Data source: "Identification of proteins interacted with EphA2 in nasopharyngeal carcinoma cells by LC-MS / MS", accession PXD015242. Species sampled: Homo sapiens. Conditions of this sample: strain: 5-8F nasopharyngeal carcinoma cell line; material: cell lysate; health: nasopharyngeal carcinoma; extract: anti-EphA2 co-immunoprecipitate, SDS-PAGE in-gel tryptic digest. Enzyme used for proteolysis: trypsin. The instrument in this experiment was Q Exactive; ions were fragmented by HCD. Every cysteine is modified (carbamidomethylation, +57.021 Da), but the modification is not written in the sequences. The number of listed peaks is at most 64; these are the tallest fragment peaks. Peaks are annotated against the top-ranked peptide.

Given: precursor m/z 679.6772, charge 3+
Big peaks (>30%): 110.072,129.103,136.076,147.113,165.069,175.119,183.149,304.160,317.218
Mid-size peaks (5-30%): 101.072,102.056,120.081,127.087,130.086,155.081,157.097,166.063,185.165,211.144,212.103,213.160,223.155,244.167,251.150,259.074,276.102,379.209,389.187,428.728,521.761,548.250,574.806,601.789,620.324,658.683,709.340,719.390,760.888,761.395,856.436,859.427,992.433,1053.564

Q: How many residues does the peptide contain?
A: It has 18 residues.

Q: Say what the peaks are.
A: imm. Q (101.072); imm. E (102.056); imm. H (110.072); y1-H2O (129.103); y1-NH3 (130.086); y1 (147.113); b2-CH4SO (212.103); b2-NH3 (259.074); b2 (276.102); y3 (317.218); int(LQH) (379.209); b3 (389.187); y8^2 (428.728); y10^2 (521.761); y6 (620.324); b12^2 (709.340); y7 (719.390); y14^2 (760.888); y14^2+i (761.395); y8 (856.436)

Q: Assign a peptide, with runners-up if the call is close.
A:
1. M[+15.9949]QLQHLVEGEHVTSDGLK (99%)

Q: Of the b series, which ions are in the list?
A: b2, b3 and b12.